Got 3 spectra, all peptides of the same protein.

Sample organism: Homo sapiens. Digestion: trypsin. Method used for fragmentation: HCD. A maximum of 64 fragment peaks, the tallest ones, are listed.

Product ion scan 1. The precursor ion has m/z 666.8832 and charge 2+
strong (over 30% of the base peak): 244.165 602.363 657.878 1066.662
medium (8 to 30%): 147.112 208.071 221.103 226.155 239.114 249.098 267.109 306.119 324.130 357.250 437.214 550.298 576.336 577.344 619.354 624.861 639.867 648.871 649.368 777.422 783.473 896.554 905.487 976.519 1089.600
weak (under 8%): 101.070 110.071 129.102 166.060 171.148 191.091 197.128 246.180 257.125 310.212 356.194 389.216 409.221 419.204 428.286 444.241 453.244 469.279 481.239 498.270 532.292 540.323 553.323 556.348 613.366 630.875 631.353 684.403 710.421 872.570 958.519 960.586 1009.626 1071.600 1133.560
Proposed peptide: [+42.0106]-SHGLLVQQALPK
Estimated probability: 0.99
Identified fragments:
mz,ion
101.070,Imm-Q
110.071,Imm-H
129.102,y1-H2O
147.112,y1
226.155,y2-H2O
239.114,a2
244.165,y2
249.098,b2-H2O
257.125,int(QQ)
267.109,b2
306.119,b3-H2O
324.130,b3
356.194,int(VQQ)
357.250,y3
389.216,b7^2
409.221,a4
419.204,b4-H2O
428.286,y4
437.214,b4
444.241,b8-H2O^2
453.244,b8^2
469.279,int(LVQQ)
532.292,b5-H2O
550.298,b5
556.348,y5
602.363,y11^2
631.353,b6-H2O
649.368,b6
657.878,p-H2O^2
684.403,y6
777.422,b7
783.473,y7
896.554,y8
905.487,b8
976.519,b9
1066.662,y10
1071.600,b10-H2O
1089.600,b10

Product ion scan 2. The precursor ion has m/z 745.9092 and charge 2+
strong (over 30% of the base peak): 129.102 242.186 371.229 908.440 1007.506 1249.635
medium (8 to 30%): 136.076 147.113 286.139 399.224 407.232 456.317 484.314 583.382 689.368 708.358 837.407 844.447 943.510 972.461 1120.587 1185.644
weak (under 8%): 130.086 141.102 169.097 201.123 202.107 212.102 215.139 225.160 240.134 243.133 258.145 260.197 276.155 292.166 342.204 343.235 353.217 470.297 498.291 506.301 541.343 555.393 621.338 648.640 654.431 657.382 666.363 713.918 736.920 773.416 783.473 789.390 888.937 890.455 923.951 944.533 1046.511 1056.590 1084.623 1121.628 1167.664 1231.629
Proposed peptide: LKEIVAESDVM[+15.9949]LK
Estimated probability: 0.99
Identified fragments:
mz,ion
129.102,y1-H2O
130.086,y1-NH3
147.113,y1
215.139,int(EI-CO)
225.160,b2-NH3
240.134,int(KE-H2O)
242.186,b2
243.133,int(EI)
258.145,int(KE)
260.197,y2
342.204,int(EIV)
343.235,a3
353.217,b3-H2O
371.229,b3
407.232,y3
456.317,a4
470.297,int(KEIV)
484.314,b4
506.301,y4
583.382,b5
689.368,y12^2
708.358,y6
837.407,y7
844.447,y8-CH4SO
908.440,y8
943.510,y9-CH4SO
1007.506,y9
1056.590,y10-CH4SO
1120.587,y10
1185.644,y11-CH4SO
1231.629,b11
1249.635,y11

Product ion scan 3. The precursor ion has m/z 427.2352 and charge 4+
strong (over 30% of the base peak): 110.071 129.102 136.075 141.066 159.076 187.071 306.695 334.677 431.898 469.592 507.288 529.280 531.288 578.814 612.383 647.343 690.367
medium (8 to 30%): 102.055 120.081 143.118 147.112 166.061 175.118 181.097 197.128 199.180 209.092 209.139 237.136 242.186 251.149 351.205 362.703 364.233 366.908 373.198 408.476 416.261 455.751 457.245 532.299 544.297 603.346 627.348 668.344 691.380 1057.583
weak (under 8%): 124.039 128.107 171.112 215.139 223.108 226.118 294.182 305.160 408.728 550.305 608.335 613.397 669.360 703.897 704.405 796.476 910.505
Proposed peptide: GELIHVFNKHDGALR
Estimated probability: 0.99
Identified fragments:
mz,ion
102.055,Imm-E
110.071,Imm-H
120.081,Imm-F
159.076,a2
175.118,y1
187.071,b2
209.139,int(HV-CO)
237.136,int(HV)
251.149,int(IH)
334.677,y6^2
364.233,int(LIH)
416.261,y4
431.898,y11^3
469.592,y12^3
507.288,y13^3
529.280,y9^2
531.288,y5
578.814,y10^2
647.343,y11^2
668.344,y6

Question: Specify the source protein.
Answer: Cytosolic 5'-nucleotidase 3A (NT5C3A, Q9H0P0).

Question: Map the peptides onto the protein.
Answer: SHGLLVQQALPK (156-167), LKEIVAESDVMLK (170-182), GELIHVFNKHDGALR (244-258).

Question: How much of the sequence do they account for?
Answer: Sequence coverage: 40/336 residues, 12%.